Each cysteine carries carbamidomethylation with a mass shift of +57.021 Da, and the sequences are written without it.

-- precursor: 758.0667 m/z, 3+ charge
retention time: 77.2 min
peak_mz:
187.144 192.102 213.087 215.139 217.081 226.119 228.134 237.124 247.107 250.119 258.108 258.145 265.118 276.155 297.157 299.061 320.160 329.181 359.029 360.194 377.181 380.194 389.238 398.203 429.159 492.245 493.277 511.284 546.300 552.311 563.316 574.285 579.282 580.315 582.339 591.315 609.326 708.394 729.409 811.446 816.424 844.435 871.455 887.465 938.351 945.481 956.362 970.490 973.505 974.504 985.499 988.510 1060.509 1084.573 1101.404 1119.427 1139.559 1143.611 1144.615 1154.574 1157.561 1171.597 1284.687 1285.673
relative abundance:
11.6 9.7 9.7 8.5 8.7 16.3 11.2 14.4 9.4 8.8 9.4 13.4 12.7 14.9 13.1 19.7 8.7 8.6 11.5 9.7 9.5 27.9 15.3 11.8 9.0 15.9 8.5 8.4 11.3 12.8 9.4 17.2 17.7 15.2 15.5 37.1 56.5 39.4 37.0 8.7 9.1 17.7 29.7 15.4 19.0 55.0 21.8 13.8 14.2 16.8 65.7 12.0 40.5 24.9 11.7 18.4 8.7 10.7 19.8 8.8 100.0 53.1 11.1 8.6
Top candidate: YTLNVPAGATLSVNYVGYIEK [0.99]
Modified residues: none
Chemical formula: C105H162N24O32
Precursor error: -0.2 ppm
Share of listed intensity explained: 52%
Bonds covered: 15 of 20
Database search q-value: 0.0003
From protein: TonB-dependent receptor, plug (PBR_0363, D8DY14)
Measured neutral mass: 2271.178 Da
Residues whose order the peaks leave open: Y1-T2, L3-N4, P6-G8, E20-K21
Explained peaks:
187.14,TL-28 internal
215.14,TL internal
226.12,PAG internal
228.13,LN internal
237.12,a_2
247.11,b_2-18
258.15,y_2-18
265.12,b_2
276.16,y_2
297.16,PAGA internal
320.16,YVG internal
329.18,TLN internal
360.19,b_3-18
377.18,VNY internal
389.24,y_3
398.20,PAGAT internal
492.25,b_4
511.28,PAGATL internal
552.31,y_4
563.32,a_5
574.29,b_5-17
591.32,b_5
609.33,y_5
708.39,y_6
816.42,b_8
871.46,y_7
887.47,b_9
970.49,b_10-18
985.50,y_8
988.51,b_10
1084.57,y_9
1154.57,y_10-17
1171.60,y_10
1284.69,y_11

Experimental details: Taxonomy: Segatella baroniae B14. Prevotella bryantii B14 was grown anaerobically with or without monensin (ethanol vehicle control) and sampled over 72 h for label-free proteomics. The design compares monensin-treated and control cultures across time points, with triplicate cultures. The sample: strain: B14; material: cells; medium: M2-B. The enzyme used for digestion was trypsin. Spectra were acquired by HCD fragmentation; the instrument was Q Exactive HF.